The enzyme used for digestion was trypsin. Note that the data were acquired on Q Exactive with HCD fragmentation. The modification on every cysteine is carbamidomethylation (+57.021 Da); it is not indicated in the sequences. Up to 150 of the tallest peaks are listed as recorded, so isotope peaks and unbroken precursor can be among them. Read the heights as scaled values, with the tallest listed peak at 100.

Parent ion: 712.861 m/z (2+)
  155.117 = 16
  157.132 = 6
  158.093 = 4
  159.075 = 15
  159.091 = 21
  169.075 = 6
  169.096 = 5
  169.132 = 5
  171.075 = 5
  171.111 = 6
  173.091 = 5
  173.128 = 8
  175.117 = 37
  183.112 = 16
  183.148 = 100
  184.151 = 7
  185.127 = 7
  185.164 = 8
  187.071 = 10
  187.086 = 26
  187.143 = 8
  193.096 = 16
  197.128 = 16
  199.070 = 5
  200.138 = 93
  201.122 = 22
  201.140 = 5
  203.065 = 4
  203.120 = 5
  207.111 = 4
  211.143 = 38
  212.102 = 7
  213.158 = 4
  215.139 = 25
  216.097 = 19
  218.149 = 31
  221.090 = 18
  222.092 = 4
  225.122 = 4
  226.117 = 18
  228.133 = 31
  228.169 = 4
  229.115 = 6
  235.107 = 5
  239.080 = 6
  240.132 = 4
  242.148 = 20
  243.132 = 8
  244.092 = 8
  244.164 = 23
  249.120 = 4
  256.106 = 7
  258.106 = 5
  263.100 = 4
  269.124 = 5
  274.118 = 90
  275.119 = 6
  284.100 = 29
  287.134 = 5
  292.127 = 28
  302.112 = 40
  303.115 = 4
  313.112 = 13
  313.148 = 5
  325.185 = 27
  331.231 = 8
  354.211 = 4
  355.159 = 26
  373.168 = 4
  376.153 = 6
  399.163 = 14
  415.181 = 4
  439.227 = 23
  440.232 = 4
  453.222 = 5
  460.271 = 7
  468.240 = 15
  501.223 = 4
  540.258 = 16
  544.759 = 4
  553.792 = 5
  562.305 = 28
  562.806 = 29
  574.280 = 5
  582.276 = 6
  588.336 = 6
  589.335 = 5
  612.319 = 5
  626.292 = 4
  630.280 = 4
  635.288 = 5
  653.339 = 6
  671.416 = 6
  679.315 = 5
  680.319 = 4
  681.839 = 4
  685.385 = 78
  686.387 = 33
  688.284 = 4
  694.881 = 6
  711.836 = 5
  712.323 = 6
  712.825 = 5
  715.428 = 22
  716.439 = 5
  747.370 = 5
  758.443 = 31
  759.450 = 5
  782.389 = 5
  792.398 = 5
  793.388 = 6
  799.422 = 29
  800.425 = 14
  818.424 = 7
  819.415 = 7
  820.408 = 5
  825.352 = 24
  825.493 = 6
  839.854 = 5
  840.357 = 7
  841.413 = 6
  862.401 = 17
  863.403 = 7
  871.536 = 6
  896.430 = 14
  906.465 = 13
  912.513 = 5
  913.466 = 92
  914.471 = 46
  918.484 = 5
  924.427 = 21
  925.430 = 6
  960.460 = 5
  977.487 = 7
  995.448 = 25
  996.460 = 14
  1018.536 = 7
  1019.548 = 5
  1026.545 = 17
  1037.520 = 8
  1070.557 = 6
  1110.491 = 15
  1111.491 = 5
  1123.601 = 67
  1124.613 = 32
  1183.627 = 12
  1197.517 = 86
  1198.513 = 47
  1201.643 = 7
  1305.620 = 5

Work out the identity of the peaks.
218.149 (y2 +AK) | 331.231 (y3 +L) | 460.271 (y4 +E) | 588.336 (y5 +Q) | 685.385 (y6 +P) | 799.422 (y7 +N) | 913.466 (y8 +N) | 1026.545 (y9 +I) | 1123.601 (y10 +P) | 562.305 (y10++) | 302.112 (b2 +DW) | 399.163 (b3 +P) | 626.292 (b5 +IN) | 200.138 (y2-H2O) | 201.122 (y2-NH3) | 782.389 (y7-NH3) | 896.430 (y8-NH3) | 553.792 (y10-NH3++) | 284.100 (b2-H2O) | 274.118 (a2) | 325.185 (PIN internal) | 355.159 (PQE internal) | 439.227 (PINN internal) | 468.240 (PQEL internal) | 159.091 (Imm-W) | 201.140 (y2-H2O M+1) | 275.119 (a2 M+1) | 303.115 (b2 M+1) | 440.232 (PINN internal M+1) | 562.806 (y10++ M+1) | 686.387 (y6 M+1) | 800.425 (y7 M+1) | 914.471 (y8 M+1) | 1124.613 (y10 M+1)

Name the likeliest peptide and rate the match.
- DWPINNPQELAK (prob. 99%)

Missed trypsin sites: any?
None were missed.

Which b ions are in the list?
b2, b3 and b5.

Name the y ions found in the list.
y2, y3, y4, y5, y6, y7, y8, y9 and y10.

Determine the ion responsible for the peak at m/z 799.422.
m/z 799.422 = y7; the last 7 residues (NPQELAK), charge 1+.